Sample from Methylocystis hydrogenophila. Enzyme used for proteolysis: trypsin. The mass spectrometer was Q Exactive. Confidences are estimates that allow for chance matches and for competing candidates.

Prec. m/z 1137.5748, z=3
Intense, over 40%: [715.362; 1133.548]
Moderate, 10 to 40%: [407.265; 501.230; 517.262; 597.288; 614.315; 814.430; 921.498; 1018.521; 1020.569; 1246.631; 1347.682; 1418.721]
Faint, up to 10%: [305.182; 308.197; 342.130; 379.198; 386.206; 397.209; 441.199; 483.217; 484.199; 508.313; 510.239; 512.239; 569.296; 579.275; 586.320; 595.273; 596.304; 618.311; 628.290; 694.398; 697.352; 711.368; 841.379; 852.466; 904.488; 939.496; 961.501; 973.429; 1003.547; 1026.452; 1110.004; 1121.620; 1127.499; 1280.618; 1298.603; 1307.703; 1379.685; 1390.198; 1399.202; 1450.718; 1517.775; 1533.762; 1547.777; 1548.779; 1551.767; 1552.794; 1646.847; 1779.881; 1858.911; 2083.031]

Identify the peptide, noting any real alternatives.
1. LDASNLPPIVTWGTSPEDVATIDGFVPTPDSAK (prob. 0.99)

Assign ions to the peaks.
305.182 = y3; 517.262 = y5; 618.311 = y6; 715.362 = y7; 814.430 = y8; 961.501 = y9; 1018.521 = y10; 1133.548 = y11; 1246.631 = y12; 1347.682 = y13; 1418.721 = y14; 1517.775 = y15; 1858.911 = y18; 1399.202 = y27++; 501.230 = b5; 614.315 = b6; 711.368 = b7; 921.498 = b9; 1020.569 = b10; 1121.620 = b11; 1307.703 = b12; 1552.794 = b15; 697.352 = y7-H2O; 1390.198 = y27-H2O++; 1547.777 = y30-NH3++; 483.217 = b5-H2O; 484.199 = b5-NH3; 596.304 = b6-H2O; 597.288 = b6-NH3; 1003.547 = b10-NH3; 586.320 = a6; 308.197 = internal LPP; 342.130 = internal PED; 386.206 = internal ASNL; 407.265 = internal PPIV; 441.199 = internal PEDV; 508.313 = internal PPIVT; 512.239 = internal PEDVA